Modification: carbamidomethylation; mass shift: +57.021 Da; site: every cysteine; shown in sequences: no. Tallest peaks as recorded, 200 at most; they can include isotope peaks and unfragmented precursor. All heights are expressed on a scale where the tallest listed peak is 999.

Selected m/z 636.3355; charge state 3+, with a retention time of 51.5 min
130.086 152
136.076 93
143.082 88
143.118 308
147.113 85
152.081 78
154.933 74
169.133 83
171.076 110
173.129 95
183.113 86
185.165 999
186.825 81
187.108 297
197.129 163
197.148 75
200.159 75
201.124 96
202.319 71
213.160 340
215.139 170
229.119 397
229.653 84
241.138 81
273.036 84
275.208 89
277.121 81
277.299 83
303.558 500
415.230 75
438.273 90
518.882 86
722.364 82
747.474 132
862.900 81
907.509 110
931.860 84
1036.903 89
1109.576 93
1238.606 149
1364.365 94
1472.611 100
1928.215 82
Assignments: y1 +K = 147.113, y2 +K = 275.208, y3 +Y = 438.273, y6 +PVL = 747.474, y7 +C = 907.509, y9 +SD = 1109.576, y10 +E = 1238.606, b2 +LV = 213.160, y1-17 = 130.086, a2 = 185.165, Y immonium = 136.076
Shortlist:
  LVLDVEESDCPVLYKK, probability 0.99
Theoretical neutral mass: 1905.9758 Da; Explained intensity: 37%; Bonds covered: 8 of 15; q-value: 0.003; Species: Equus caballus; Peptide ends: one end was not made by the enzyme; Residues whose order the peaks leave open: L1-V2, L3-E6, S8-D9, P11-L13

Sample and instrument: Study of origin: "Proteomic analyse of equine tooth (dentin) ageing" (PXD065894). Biological source: Equus caballus. Experimental condition: material: dentin. Proteins were digested with trypsin. Spectrometer: Q Exactive HF.